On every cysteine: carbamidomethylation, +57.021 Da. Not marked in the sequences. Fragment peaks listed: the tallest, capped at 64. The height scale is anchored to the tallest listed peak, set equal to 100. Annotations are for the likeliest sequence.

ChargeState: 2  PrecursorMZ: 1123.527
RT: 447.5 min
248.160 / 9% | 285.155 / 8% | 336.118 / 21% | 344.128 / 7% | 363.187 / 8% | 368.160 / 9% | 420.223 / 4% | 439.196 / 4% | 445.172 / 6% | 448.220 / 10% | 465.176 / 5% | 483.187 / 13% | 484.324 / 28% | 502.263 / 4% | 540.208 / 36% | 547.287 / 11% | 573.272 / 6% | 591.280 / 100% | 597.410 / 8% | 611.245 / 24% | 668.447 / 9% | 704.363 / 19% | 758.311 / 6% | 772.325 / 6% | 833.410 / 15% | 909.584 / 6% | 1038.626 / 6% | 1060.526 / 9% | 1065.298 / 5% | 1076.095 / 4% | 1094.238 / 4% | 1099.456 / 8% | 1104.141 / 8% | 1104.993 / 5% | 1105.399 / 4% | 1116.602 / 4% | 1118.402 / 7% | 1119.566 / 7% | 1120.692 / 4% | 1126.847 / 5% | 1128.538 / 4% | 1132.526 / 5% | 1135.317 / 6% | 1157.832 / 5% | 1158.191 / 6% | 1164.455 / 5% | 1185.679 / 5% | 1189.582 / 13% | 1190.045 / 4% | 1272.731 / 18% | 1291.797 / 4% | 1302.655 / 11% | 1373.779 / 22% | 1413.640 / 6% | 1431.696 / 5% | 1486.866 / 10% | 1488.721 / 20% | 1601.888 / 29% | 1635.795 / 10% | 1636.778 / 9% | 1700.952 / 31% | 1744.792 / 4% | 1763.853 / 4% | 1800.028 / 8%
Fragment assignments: 248.16 y2 | 363.19 y3 | 591.28 y5 | 704.36 y6 | 833.41 y7 | 1060.53 y9 | 1189.58 y10 | 1302.66 y11 | 1431.70 y12 | 1488.72 y13 | 1635.80 y14 | 1763.85 y16 | 336.12 b2 | 483.19 b3 | 540.21 b4 | 611.25 b5 | 758.31 b6 | 1413.64 b12 | 573.27 y5-H2O | 465.18 b3-H2O | 344.13 int. PMD | 368.16 int. YFG | 439.20 int. YFGA | 445.17 int. PMDT
Best match: [Carbamyl]-EYFGAFGEIENIELPMDTK
Reliability: very strong
Modified residues: carbamylation on the N-terminus
Elemental formula: C101H148N22O34S
Monoisotopic mass: 2245.0249 Da
Matched intensity: 52%
Cleavages seen: 14 of 18
Protein match: Heterogeneous nuclear ribonucleoprotein D-like (HNRNPDL, O14979)
Residues: 251-269
Species: Homo sapiens
Precursor neutral mass: 2245.039 Da
Stretches of unproven order: E1-Y2, N11-I12, P15-M16, T18-K19

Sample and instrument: The sample material stems from Homo sapiens. Sample conditions: material: cell lysate tryptic digest; method: 1D RP UHPLC-MS/MS, 480 min gradient. The digestion used trypsin. The fragmentation method was HCD.